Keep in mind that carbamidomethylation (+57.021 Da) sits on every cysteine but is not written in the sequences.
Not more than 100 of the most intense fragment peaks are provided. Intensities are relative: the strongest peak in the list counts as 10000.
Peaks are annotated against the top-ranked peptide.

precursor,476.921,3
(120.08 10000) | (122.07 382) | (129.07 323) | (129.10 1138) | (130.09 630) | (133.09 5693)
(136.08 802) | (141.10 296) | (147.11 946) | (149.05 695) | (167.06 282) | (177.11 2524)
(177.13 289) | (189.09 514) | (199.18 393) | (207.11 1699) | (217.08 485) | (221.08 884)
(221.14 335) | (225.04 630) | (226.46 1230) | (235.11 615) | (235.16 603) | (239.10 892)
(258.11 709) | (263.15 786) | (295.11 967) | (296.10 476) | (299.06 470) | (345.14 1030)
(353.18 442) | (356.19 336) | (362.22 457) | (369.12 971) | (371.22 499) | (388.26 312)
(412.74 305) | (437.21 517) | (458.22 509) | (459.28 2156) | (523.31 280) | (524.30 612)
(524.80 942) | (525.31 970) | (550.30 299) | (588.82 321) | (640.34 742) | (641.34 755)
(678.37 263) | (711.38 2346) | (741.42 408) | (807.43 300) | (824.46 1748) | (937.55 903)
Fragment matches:
y1 +K 147.11
y3 +LQ 388.26
y4 +H 525.31
y5 +D 640.34
y6 +A 711.38
y6^2+ 356.19
y7 +L 824.46
y7^2+ 412.74
y8 +L 937.55
y11^2+ +SEQ 641.34
b2 +FS 235.11
y1-H2O 129.10
y1-NH3 130.09
y7-NH3 807.43
y9-H2O^2+ 524.30
y9-NH3^2+ 524.80
y10-H2O^2+ 588.82
a2 207.11
int. EQ 258.11
int. SEQ 345.14
int. LADH 437.21
int. SEQL 458.22
F immonium 120.08
Ranked matches:
1. FSEQLLADHLQK | firm, 99%
PTMs: none | Elemental formula: C64H101N17O20 | Calculated mass: 1427.7409 Da | Matched intensity: 52% | Neutral mass: 1427.741 Da

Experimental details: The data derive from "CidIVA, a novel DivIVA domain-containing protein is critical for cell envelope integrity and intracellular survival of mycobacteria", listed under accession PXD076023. Sample conditions: organism: Mycobacterium smegmatis; material: cell lysate immunoprecipitate; treatment: anti-FLAG pull-down; time: 12 h growth. Peptides were produced with trypsin as the protease. MS2 spectra: HCD, acquired on orbitrap.